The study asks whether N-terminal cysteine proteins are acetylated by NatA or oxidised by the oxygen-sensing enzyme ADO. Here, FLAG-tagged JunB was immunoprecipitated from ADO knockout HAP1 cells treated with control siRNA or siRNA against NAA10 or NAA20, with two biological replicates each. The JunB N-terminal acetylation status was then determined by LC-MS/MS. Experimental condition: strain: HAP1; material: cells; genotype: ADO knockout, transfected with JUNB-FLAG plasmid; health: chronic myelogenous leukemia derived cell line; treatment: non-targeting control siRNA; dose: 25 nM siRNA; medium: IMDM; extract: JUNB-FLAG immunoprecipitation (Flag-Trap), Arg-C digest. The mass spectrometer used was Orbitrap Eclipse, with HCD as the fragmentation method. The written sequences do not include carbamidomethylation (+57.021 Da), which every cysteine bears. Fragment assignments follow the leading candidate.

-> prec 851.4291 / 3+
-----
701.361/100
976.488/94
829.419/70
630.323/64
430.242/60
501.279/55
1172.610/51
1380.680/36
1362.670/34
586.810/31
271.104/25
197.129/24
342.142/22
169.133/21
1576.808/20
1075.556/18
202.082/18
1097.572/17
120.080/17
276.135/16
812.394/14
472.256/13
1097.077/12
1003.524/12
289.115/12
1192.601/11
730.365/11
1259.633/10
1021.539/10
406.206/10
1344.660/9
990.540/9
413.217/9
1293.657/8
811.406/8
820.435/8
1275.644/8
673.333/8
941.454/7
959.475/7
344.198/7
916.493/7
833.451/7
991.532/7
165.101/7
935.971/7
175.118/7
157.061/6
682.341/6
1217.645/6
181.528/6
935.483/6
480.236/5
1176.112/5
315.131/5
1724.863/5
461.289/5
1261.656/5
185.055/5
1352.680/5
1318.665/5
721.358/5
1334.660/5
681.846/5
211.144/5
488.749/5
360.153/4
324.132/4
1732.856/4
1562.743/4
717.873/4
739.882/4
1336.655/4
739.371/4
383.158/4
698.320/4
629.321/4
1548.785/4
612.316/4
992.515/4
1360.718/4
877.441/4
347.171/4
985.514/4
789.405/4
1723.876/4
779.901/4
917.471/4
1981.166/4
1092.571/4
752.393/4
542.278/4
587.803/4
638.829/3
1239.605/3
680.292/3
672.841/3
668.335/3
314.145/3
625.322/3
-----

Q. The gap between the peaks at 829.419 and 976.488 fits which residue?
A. The peaks are 147.069 apart, matching phenylalanine (F) with residue mass 147.068.

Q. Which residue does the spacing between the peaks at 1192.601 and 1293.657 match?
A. A difference of 101.056 is observed; it matches threonine (T), residue mass 101.048.

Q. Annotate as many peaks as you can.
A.
- 701.361: y7
- 976.488: y9
- 829.419: y8
- 630.323: y6
- 430.242: y4
- 501.279: y5
- 1172.610: y11
- 1380.680: b14
- 1362.670: b14-H2O
- 586.810: y11^2+
- 271.104: b3-H2O
- 197.129: PV internal
- 342.142: b4-H2O
- 169.133: PV-CO internal
- 1576.808: b16
- 1075.556: y10
- 202.082: b2
- 1097.572: y21^2+ 13C
- 120.080: immonium F
- 276.135: FQ internal
- 812.394: y8-NH3
- 472.256: PVFQ internal
- 1097.077: y21^2+
- 289.115: b3
- 1192.601: b12
- 730.365: b15-H2O^2+
- 1259.633: y12
- 406.206: y8-H2O^2+
- 990.540: b10
- 413.217: y4-NH3
- 1293.657: b13
- 811.406: y8-H2O
- 820.435: b8
- 1275.644: b13-H2O
- 344.198: PVF internal
- 175.118: y1
- 480.236: y9-NH3^2+
- 1176.112: y23^2+
- 461.289: PLIH internal
- 185.055: b2-NH3
- 1352.680: a14
- 211.144: PL internal
- 488.749: y9^2+
- 360.153: b4
- 1732.856: y17
- 1562.743: y15
- 739.371: b15^2+
- 612.316: y6-H2O
- 347.171: FQA internal
- 1723.876: b17
- 779.901: b16-H2O^2+
- 917.471: b18-H2O^2+
- 587.803: b12-H2O^2+

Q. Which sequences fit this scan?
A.
1. SNSAPLIHGLSDTSPVFQAEAPSAR (prob. 99%)